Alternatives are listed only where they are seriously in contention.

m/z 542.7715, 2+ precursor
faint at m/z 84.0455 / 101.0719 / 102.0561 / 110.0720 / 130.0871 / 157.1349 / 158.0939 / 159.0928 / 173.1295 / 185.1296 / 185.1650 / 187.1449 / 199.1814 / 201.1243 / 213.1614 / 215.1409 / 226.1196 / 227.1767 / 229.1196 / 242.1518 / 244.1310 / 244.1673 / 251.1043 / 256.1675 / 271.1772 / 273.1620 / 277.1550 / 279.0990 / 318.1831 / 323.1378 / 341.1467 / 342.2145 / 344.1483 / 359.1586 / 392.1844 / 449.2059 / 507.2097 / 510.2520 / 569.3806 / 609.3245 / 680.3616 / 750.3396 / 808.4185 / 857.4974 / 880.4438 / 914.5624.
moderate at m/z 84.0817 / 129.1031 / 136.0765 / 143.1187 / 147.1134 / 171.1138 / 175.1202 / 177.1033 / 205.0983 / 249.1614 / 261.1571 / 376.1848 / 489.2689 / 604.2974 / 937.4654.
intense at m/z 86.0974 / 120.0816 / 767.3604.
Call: FGIYDIDNK, probability 99%
Elemental formula: C50H73N11O16; Calculated monoisotopic mass: 1083.5237 Da; Matched intensity: 83%; Cleavages seen: 8 of 8; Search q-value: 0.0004; Observed mass: 1083.528 Da
Annotated peaks:
84.0817 → K-NH3 immonium
86.0974 → L/I immonium
120.0816 → F immonium
129.1031 → y1-H2O
130.0871 → y1-NH3
136.0765 → Y immonium
143.1187 → int. GI-CO
147.1134 → y1
171.1138 → int. GI
177.1033 → a2
201.1243 → int. DI-CO
205.0983 → b2
229.1196 → int. DI
244.1310 → y2-NH3
251.1043 → int. YD-CO
261.1571 → y2
279.0990 → int. YD
318.1831 → b3
344.1483 → int. DID
359.1586 → y3-NH3
376.1848 → y3
392.1844 → int. IYD
449.2059 → int. GIYD
489.2689 → y4
507.2097 → int. YDID
604.2974 → y5
750.3396 → y6-NH3
767.3604 → y6
880.4438 → y7
937.4654 → y8
Another precursor seems to contribute: YLQAVGMFR, charge 2, m/z 542.79; its peaks: y1 175.1202, b2 277.1550, y4 510.2520, y5 609.3245, y6 680.3616, y7 808.4185

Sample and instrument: The biological source of the sample is Equus caballus. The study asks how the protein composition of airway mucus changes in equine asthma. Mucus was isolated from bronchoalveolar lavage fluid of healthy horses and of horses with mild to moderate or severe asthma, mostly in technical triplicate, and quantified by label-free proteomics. Experimental condition: material: airway mucus from bronchoalveolar lavage fluid; extract: Alcian Blue precipitated mucus pellet, FASP tryptic digest. Protease used: trypsin. How were the spectra acquired? On Q Exactive HF, using HCD.